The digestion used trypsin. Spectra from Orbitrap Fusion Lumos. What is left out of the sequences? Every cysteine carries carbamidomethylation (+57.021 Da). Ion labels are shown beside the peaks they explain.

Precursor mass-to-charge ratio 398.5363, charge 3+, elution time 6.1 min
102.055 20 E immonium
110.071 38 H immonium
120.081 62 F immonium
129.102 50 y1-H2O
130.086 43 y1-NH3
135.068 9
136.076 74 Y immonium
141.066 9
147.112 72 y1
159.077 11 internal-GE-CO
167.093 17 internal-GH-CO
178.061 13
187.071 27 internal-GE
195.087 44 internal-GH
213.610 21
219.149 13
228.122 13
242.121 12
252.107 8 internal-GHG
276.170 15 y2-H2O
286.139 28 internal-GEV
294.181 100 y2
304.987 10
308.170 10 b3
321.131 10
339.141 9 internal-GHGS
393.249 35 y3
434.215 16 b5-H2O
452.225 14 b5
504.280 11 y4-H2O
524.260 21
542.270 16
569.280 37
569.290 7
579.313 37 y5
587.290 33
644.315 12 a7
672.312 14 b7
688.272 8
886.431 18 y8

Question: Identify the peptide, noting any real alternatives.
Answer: LGHGSYGEVFK - near certain

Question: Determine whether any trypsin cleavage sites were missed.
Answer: The peptide contains none.

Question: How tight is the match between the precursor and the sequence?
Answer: The calculated m/z is 398.5365, so the error is -0.5 ppm.

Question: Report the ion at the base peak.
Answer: m/z 294.181 represents y2, namely the last 2 residues (FK), charge 1+.

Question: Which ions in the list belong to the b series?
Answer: b3, b5 and b7.